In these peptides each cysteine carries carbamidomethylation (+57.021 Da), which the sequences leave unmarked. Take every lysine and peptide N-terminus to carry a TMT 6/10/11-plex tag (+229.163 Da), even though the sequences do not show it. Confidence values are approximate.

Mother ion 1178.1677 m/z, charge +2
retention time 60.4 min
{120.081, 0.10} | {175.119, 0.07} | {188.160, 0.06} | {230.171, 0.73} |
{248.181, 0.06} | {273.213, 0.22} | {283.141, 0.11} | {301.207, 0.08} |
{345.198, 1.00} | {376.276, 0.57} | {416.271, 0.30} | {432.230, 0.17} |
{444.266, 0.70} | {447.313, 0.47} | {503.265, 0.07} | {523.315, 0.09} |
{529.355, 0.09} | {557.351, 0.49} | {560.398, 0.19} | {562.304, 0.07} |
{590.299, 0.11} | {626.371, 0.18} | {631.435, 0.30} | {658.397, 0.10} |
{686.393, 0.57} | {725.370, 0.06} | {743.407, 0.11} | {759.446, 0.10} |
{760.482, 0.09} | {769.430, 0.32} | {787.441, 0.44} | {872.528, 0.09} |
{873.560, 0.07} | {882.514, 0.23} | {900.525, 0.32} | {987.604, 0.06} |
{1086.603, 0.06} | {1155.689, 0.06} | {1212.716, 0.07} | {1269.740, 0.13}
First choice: DVLETLWGGPANLEAIAK
Reliability: 0.99
PTMs: only the fixed ones
Chemical formula: C102[13C]8H177N23[15N]2O31
Matched intensity: 86%
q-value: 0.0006
Source protein: Ethylmalonyl-CoA decarboxylase (Echdc1, Q9D9V3)
Protein's organism: Mus musculus
Measured neutral mass: 2354.321 Da
Order taken from the database: P10-A11
Matched peaks:
{120.081, 0.10} "?" | {175.119, 0.07} "?" | {188.160, 0.06} "?" | {230.171, 0.73} "cleaved tag" |
{248.181, 0.06} "?" | {273.213, 0.22} "?" | {283.141, 0.11} "int PAN" | {301.207, 0.08} "?" |
{345.198, 1.00} "b(1)" | {376.276, 0.57} "y(1)" | {416.271, 0.30} "a(2)" | {432.230, 0.17} "?" |
{444.266, 0.70} "b(2)" | {447.313, 0.47} "y(2)" | {503.265, 0.07} "?" | {523.315, 0.09} "?" |
{529.355, 0.09} "a(3)" | {557.351, 0.49} "b(3)" | {560.398, 0.19} "y(3)" | {562.304, 0.07} "?" |
{590.299, 0.11} "?" | {626.371, 0.18} "y(11)-H2O^2+" | {631.435, 0.30} "y(4)" | {658.397, 0.10} "a(4)" |
{686.393, 0.57} "b(4)" | {725.370, 0.06} "?" | {743.407, 0.11} "?" | {759.446, 0.10} "a(5)" |
{760.482, 0.09} "y(5)" | {769.430, 0.32} "b(5)-H2O" | {787.441, 0.44} "b(5)" | {872.528, 0.09} "a(6)" |
{873.560, 0.07} "y(6)" | {882.514, 0.23} "b(6)-H2O" | {900.525, 0.32} "b(6)" | {987.604, 0.06} "y(7)" |
{1086.603, 0.06} "b(7)" | {1155.689, 0.06} "y(9)" | {1212.716, 0.07} "y(10)" | {1269.740, 0.13} "y(11)"

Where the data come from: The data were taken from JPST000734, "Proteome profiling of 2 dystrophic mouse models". Sample species: Mus musculus. Proteome profiling of tibialis anterior muscle from wild-type C57BL/6 mice and two dystrophin-deficient Duchenne muscular dystrophy models (mdx and mdx52) at three ages, with three mice per group. Each age was analysed as one TMT10 set containing all three genotypes, then fractionated by peptide isoelectric focusing. Protein digestion was performed with trypsin. The peptide ions were fragmented by HCD; the mass spectrometer was Q Exactive.